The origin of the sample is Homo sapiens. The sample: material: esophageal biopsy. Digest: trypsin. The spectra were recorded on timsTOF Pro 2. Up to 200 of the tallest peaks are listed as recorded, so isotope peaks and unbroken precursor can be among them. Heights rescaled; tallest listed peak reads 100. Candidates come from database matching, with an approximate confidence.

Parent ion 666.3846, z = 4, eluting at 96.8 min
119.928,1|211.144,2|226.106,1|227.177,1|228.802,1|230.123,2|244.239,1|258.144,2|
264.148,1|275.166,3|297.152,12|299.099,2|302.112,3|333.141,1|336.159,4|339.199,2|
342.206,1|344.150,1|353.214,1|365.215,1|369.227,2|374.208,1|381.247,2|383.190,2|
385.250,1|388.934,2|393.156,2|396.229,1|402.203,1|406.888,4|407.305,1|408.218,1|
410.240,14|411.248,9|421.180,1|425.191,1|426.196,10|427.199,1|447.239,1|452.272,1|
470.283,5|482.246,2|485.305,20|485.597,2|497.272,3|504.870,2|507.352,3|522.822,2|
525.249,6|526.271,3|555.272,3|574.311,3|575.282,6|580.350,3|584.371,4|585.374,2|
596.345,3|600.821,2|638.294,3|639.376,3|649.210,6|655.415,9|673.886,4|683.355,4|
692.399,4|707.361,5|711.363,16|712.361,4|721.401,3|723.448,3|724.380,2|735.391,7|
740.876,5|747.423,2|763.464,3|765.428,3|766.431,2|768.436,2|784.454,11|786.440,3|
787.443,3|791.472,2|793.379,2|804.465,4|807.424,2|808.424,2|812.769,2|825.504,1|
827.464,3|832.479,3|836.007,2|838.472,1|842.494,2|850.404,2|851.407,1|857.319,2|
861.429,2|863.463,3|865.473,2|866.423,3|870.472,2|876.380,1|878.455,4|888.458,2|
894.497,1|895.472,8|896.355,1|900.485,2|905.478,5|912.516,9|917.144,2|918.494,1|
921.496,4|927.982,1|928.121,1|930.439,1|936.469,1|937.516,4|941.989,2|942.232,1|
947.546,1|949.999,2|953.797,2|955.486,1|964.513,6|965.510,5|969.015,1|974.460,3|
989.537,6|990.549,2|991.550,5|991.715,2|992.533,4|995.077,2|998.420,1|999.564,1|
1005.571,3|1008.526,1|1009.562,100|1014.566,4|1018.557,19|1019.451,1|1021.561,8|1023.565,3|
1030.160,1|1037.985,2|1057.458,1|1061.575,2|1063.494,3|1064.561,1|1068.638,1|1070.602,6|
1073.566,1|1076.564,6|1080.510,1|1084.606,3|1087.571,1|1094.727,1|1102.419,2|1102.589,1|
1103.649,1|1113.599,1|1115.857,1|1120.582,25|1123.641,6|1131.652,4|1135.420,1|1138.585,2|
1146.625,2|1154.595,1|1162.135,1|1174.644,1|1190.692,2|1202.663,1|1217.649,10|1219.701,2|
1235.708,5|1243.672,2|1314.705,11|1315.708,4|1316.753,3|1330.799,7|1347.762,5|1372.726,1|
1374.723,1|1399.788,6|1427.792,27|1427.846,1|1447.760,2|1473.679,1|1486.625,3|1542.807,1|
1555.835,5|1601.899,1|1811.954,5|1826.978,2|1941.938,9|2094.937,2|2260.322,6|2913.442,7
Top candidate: LLPAQLPAEKEVGPPLPQEAVPLQK
Confidence: 0.90
Close rivals: n/a
PTMs: none
Formula: C123H204N30O35
Bonds covered: 13 of 24
From protein: Extracellular matrix protein 1 (ECM1, Q16610)
Position in protein: 91-115
Measured neutral mass: 2661.509 Da
Identified fragments: [(1009.562, "y9"), (485.305, "y4"), (410.240, "internal LPAQ"), (784.454, "y7"), (426.196, "internal PQEA"), (655.415, "y6"), (912.516, "y8"), (895.472, "y8-NH3"), (1070.602, "y20++"), (991.550, "y9-H2O"), (921.496, "y17-NH3++"), (992.533, "y9-NH3"), (673.886, "b13++"), (584.371, "y5"), (275.166, "y2"), (555.272, "internal PAEKE"), (1316.753, "y12"), (827.464, "b16++"), (585.374, "y5 isotope"), (258.144, "y2-NH3"), (1061.575, "y20-H2O++"), (383.190, "internal EVGP"), (1190.692, "b11"), (339.199, "internal QLP"), (1219.701, "y11"), (381.247, "internal AVPL"), (427.199, "internal PQEA isotope"), (227.177, "b2"), (894.497, "y8-H2O"), (365.215, "internal GPPL"), (1202.663, "y11-NH3"), (1601.899, "y15")]